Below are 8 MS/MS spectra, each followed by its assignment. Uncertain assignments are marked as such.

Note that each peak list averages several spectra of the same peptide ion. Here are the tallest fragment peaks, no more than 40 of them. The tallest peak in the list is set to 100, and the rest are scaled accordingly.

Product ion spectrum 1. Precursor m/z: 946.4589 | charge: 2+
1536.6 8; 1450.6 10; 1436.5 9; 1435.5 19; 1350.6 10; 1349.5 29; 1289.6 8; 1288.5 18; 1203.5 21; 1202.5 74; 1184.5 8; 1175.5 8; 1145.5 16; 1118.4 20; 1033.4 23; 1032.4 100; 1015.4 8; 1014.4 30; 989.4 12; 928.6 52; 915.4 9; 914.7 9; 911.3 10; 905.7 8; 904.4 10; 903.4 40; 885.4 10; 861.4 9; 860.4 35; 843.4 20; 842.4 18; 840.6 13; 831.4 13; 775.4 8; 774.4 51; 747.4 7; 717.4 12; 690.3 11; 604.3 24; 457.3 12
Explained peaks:
ion	m/z
y4	457.3
y5	604.3
y6	717.4
y7	774.4
y8	903.4
y9	1032.4
y10	1145.5
y11	1202.5
y12	1349.5
y13	1450.6
y15^2	840.6
b6	690.3
b7	747.4
b8	860.4
b9	989.4
b10	1118.4
b11	1175.5
b12	1288.5
b13	1435.5
b14	1536.6
y8-H2O	885.4
y11-H2O	1184.5
y15-H2O^2	831.4
b8-H2O	842.4
b8-NH3	843.4
y7 M+1	775.4
b8 M+1	861.4
y8 M+1	904.4
y9 M+1	1033.4
y11 M+1	1203.5
b12 M+1	1289.6
y12 M+1	1350.6
b13 M+1	1436.5
Possible identities:
1. VINDTFGIEEGLM(ox)TTVH, probability 99%

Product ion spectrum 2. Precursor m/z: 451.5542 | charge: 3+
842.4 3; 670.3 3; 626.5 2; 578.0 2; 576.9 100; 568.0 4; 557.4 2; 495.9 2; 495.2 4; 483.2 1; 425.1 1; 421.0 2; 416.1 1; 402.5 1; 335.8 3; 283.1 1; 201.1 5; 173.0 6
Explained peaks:
ion	m/z
y5	557.4
y6	670.3
y6^2	335.8
y8	842.4
y9^2	495.2
y10^2	576.9
b2	201.1
a2	173.0
Possible identities:
1. TVYFGDIGEHSK, probability 99%
Taxon: Schizosaccharomyces pombe

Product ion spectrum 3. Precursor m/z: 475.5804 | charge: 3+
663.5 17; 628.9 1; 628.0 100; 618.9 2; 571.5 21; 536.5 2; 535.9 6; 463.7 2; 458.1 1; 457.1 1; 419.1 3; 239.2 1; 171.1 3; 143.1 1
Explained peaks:
ion	m/z
y9^2	535.9
y10^2	571.5
y11^2	628.0
y11^3	419.1
y12^2	663.5
b2	171.1
Possible identities:
1. VAIASSAEEEYKK, probability 90%
Taxon: Schizosaccharomyces pombe

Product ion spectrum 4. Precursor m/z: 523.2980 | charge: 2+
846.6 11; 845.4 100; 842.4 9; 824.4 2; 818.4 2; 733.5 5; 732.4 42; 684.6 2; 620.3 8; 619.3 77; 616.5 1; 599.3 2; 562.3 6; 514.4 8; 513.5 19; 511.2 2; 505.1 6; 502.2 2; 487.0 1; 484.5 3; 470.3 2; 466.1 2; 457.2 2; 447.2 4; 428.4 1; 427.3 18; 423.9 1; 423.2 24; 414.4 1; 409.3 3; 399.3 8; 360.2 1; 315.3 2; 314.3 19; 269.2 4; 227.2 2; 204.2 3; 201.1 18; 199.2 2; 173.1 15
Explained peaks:
ion	m/z
y2	204.2
y4	360.2
y5	447.2
y6	562.3
y7	619.3
y8	732.4
y9	845.4
y9^2	423.2
b2	201.1
b3	314.3
b4	427.3
b5	484.5
b6	599.3
b9	842.4
b4-H2O	409.3
b9-H2O	824.4
a2	173.1
a4	399.3
b4 M+1	428.4
y7 M+1	620.3
y8 M+1	733.5
y9 M+1	846.6
Possible identities:
1. TVLIGDSGVGK, probability 99%
Taxon: Schizosaccharomyces pombe

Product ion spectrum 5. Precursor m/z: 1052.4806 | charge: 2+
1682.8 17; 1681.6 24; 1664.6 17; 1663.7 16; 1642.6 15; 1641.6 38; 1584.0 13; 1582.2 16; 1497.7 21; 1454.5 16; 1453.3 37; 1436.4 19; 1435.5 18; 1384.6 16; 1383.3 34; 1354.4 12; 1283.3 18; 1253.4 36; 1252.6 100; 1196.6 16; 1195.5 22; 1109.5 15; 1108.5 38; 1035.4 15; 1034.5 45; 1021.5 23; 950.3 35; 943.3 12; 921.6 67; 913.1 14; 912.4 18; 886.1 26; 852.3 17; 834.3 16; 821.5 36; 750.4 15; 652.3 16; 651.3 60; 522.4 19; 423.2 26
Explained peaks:
ion	m/z
y3	423.2
y4	522.4
y5	651.3
y6	750.4
y8	950.3
y9	1021.5
y10	1108.5
y11	1195.5
y12	1252.6
y13	1383.3
y14	1497.7
y16	1641.6
y17^2	886.1
y18^2	921.6
b8	852.3
b13	1283.3
b14	1354.4
b15	1453.3
b17	1681.6
y18-H2O^2	912.4
b8-H2O	834.3
b15-H2O	1435.5
b15-NH3	1436.4
b17-H2O	1663.7
y7 or y16^2	821.5
y5 M+1	652.3
y10 M+1	1109.5
y11 M+1	1196.6
y12 M+1	1253.4
b15 M+1	1454.5
y16 M+1	1642.6
b17-H2O M+1	1664.6
Possible identities:
1. YVAEGSNMGSSAEAVEVFEK, probability 99%
Taxon: Schizosaccharomyces pombe

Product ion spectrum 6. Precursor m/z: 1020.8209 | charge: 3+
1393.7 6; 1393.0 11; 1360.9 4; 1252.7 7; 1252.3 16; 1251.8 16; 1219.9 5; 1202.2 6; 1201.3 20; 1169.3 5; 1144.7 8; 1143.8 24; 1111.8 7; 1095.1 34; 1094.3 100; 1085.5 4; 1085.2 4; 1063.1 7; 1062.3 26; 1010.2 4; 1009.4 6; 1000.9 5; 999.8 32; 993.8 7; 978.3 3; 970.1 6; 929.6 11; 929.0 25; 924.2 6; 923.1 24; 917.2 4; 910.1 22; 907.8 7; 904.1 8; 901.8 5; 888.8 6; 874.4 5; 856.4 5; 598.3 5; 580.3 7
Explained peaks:
ion	m/z
y20^2	1094.3
y21^2	1143.8
y22^2	1201.3
y23^2	1251.8
y25^3	910.1
y26^2	1393.0
y26^3	929.0
b8	874.4
b8-H2O	856.4
y25-H2O^3 or y25-NH3^3	904.1
y26-H2O^3 or y26-NH3^3	923.1
Possible identities:
1. YIGPQTDVPAGDIGVTGFVVM(ox)HM(ox)FGEYK, probability 90%
Taxon: Schizosaccharomyces pombe

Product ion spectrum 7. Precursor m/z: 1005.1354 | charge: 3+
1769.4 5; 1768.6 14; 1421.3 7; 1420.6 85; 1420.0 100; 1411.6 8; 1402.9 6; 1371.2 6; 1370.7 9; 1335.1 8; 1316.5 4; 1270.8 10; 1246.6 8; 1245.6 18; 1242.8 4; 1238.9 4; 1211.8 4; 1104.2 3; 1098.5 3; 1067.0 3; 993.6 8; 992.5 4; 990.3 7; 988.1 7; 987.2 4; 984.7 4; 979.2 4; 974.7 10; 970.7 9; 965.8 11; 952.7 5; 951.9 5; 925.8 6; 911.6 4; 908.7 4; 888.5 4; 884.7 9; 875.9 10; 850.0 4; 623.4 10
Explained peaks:
ion	m/z
y8	888.5
y11	1245.6
y11^2	623.4
y12	1316.5
y17^2	974.7
y19^2	1104.2
b16	1768.6
b16^2	884.7
b23^2	1270.8
b24^2	1335.1
b25^2	1370.7
b26^2	1420.0
b16-H2O^2	875.9
y17-H2O^2 or y17-NH3^2	965.8
b26-H2O^2 or b26-NH3^2	1411.6
y11 M+1	1246.6
b16 M+1	1769.4
Possible identities:
1. YGVSITDAC(cam)VSWEQTAPM(ox)LDDLAEAVR, probability 60%

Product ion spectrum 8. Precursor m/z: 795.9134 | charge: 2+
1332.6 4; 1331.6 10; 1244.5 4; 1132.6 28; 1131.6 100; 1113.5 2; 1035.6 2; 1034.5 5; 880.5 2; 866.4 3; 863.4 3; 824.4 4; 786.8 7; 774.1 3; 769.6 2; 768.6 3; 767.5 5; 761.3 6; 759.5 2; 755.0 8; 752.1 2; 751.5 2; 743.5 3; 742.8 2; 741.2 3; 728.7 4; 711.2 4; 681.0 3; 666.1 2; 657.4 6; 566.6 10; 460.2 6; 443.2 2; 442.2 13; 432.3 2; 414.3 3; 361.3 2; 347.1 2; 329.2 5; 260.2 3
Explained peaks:
ion	m/z
y6	711.2
y7	824.4
y9	1034.5
y10	1131.6
y10^2	566.6
y11	1244.5
y12	1331.6
b2	260.2
b3	347.1
b4	460.2
b7	767.5
b8	880.5
y10-H2O	1113.5
y12-H2O^2	657.4
b3-H2O	329.2
b4-H2O	442.2
a4	432.3
precursor-H2O^2	786.8
b4-H2O M+1	443.2
y9 M+1	1035.6
y10 M+1	1132.6
y12 M+1	1332.6
Possible identities:
1. VC(cam)SLPPIINSEFSK, probability 90%
Taxon: Schizosaccharomyces pombe

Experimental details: This sample is of Schizosaccharomyces pombe origin. Precursors were fragmented using CID. The fragment scans are low resolution (about ±0.5 m/z).